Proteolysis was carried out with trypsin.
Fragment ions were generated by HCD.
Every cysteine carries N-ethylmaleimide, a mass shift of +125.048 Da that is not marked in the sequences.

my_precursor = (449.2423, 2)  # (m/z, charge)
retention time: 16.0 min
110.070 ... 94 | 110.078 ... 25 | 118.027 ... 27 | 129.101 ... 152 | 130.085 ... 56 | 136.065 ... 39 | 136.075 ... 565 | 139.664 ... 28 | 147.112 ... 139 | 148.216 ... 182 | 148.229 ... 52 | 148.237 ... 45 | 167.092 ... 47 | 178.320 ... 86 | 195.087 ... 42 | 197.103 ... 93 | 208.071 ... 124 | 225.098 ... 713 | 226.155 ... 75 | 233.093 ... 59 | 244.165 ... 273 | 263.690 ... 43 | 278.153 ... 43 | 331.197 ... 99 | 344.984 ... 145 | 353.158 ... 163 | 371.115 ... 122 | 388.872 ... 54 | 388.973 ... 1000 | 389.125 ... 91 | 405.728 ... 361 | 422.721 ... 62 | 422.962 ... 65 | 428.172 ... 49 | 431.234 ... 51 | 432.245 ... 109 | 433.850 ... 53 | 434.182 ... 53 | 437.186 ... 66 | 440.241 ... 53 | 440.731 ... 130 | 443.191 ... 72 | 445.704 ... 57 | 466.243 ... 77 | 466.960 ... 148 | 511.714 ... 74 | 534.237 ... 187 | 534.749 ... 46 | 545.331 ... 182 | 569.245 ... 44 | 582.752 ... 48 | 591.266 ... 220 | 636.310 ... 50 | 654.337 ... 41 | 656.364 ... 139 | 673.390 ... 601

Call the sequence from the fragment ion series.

The precursor is at m/z 449.2423, its charge is 2+, and its neutral mass is 896.470 Da.

Reading from the C-terminal end, the y series starts at water plus a proton (19.018):
y1 147.112: +128.094 = K
y2 244.165: +97.053 = P
y3 331.197: +87.032 = S
y4 432.245: +101.048 = T
y5 545.331: +113.086 = L/I
y6 673.390: +128.059 = Q
From the last y ion up to MH+: 224.09 = a gap (could be H + S, in either order)

b series, read from the N-terminus, beginning at a proton (1.007):
b2 225.098: +224.091 = a gap (could be H + S, in either order)
b3 353.158: +128.060 = Q
b4 466.243: +113.085 = L/I

These steps get as far as [224.091]QLTSPK, leaving the gaps open. L stands for leucine or isoleucine, which have the same mass.

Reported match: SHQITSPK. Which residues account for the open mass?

- SH: calculated 224.091, observed 224.091
The peptide's calculated mass is 896.472 Da.

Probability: 0.99
Labelled peaks: [(225.10, "b2"), (673.39, "y6"), (405.73, "y7^2"), (244.17, "y2"), (545.33, "y5"), (353.16, "b3"), (129.10, "y1-18"), (147.11, "y1"), (656.36, "y6-17"), (440.73, "prec-17^2"), (432.25, "y4"), (331.20, "y3"), (110.07, "H immonium"), (197.10, "a2"), (466.24, "b4"), (226.16, "y2-18"), (130.09, "y1-17"), (440.24, "prec-18^2"), (636.31, "b6-18")]